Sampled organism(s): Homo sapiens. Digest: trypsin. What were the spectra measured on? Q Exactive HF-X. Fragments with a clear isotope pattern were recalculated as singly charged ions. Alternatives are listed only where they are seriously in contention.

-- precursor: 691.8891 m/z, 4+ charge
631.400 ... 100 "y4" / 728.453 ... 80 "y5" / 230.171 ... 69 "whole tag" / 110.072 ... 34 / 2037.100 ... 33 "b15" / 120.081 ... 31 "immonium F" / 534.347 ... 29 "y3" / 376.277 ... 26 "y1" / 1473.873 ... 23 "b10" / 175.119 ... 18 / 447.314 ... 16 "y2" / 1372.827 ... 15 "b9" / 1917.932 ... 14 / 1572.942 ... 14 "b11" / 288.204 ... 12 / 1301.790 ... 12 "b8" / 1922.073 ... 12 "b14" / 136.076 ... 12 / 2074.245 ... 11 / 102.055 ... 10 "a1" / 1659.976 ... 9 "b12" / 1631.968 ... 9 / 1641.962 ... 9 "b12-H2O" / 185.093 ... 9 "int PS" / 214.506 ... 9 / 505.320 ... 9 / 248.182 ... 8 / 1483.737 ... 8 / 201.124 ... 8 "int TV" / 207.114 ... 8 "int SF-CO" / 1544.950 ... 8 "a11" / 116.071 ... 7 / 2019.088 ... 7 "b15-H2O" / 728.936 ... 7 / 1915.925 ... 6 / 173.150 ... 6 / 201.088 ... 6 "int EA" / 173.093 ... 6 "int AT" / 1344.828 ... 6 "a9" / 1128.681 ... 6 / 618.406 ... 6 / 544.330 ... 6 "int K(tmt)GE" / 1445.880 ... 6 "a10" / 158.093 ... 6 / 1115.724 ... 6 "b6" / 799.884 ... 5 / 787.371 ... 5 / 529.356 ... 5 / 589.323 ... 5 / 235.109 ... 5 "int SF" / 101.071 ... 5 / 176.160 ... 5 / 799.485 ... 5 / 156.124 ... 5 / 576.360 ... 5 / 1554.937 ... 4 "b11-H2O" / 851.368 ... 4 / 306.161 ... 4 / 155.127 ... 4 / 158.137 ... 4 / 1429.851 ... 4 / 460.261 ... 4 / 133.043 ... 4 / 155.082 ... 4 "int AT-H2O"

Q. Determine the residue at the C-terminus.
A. Lysine, symbol K.

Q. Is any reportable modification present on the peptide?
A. Yes. What should be reported: a TMT 6/10/11-plex tag on K4, a TMT 6/10/11-plex tag on K6 and a TMT 6/10/11-plex tag on K20.

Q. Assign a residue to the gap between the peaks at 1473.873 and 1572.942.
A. The peaks are 99.069 apart, matching valine (V) with residue mass 99.068.

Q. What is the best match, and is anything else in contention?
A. ETGK(tmt)LK(tmt)GEATVSFDDPPSAK(tmt)
Match confidence: 99%